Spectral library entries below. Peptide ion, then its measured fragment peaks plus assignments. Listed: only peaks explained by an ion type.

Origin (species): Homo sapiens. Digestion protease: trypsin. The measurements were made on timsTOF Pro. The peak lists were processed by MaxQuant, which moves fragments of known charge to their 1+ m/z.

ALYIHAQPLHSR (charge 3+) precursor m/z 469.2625
348.191 7 b3
512.293 19 y4
609.348 100 y5
737.407 12 y6
790.439 8 y7-18
791.417 7 y7-17
797.438 9 b7
808.445 44 y7
928.491 6 y8-17
945.509 41 y8
1058.588 15 y9
1221.645 25 y10
Reliability: 99%

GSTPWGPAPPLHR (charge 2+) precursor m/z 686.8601
522.318 5 y4
568.252 12 b6-18
586.261 7 b6
614.838 14 y11^2
619.367 52 y5
736.333 8 b8-18
787.460 100 y7
844.482 87 y8
1030.563 26 y9
1127.609 93 y10
1210.647 14 y11-18
1372.719 74 precursor
Reliability: 99%